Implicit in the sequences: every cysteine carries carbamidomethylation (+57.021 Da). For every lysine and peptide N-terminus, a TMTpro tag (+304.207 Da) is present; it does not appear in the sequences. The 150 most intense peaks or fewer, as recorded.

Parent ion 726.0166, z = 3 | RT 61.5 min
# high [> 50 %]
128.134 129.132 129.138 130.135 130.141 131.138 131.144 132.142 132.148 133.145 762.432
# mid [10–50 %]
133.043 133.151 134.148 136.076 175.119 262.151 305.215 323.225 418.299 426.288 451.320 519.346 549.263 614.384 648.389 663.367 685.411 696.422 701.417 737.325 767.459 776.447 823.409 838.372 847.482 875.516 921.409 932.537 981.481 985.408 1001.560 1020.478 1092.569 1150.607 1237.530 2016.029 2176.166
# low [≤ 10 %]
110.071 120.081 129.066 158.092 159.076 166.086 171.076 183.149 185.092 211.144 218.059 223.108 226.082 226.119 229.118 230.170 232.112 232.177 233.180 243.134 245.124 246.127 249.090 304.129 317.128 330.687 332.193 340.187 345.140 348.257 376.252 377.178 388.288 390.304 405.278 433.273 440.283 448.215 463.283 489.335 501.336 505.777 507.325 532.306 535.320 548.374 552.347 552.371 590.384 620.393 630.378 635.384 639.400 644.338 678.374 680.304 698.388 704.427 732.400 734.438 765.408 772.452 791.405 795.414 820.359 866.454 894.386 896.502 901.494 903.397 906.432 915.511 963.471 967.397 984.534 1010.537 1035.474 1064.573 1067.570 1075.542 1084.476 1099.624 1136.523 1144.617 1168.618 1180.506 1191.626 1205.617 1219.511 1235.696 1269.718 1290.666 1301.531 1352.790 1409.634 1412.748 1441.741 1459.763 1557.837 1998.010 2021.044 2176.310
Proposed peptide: ITENIGCVM[Oxidation]TGMTADSR [near certain, 99%]
Mods: oxidation on M9
Elemental formula: C81[13C]7H151N23[15N]2O32S3
Monoisotopic mass: 2175.0295 Da
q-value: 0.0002
Source protein: Proteasome subunit alpha type-6 (Psma6, P60901)
Protein positions: 72-88
Taxon: Rattus norvegicus
Fragment assignments:
reporter ion	128.134
reporter ion	129.132
reporter ion	129.138
reporter ion	130.135
reporter ion	130.141
reporter ion	131.138
reporter ion	131.144
reporter ion	132.142
reporter ion	132.148
C(cam) immonium	133.043
reporter ion	133.145
reporter ion	133.151
reporter ion	134.148
y1-17	158.092
y1	175.119
y2-17	245.124
y2	262.151
intact tag	305.215
internal GCV	317.128
internal TEN	345.140
y3	377.178
a1	390.304
b1	418.299
y4	448.215
b2-18	501.336
b2	519.346
y5	549.263
a3	620.393
b3-18	630.378
b3	648.389
y6	680.304
a4	734.438
y7	737.325
b4	762.432
y8-18	820.359
y8	838.372
b5	875.516
b6-17	915.511
y9-64	921.409
b6	932.537
y9-18	967.397
y9	985.408
y10-64	1020.478
a7	1064.573
b7-17	1075.542
y10	1084.476
b7	1092.569
y11-64	1180.506
b8	1191.626
y12-64	1237.530
y12	1301.531

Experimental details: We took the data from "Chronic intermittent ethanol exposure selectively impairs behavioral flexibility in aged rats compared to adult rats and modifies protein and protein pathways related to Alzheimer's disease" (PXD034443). organism=Rattus norvegicus. Sample conditions: material: hippocampus; time: aged (70 weeks old at start); tmt mix: ethanol gavage and water gavage rats; fraction: 22. The protease used was trypsin. Measurements were performed with Q Exactive HF as the instrument.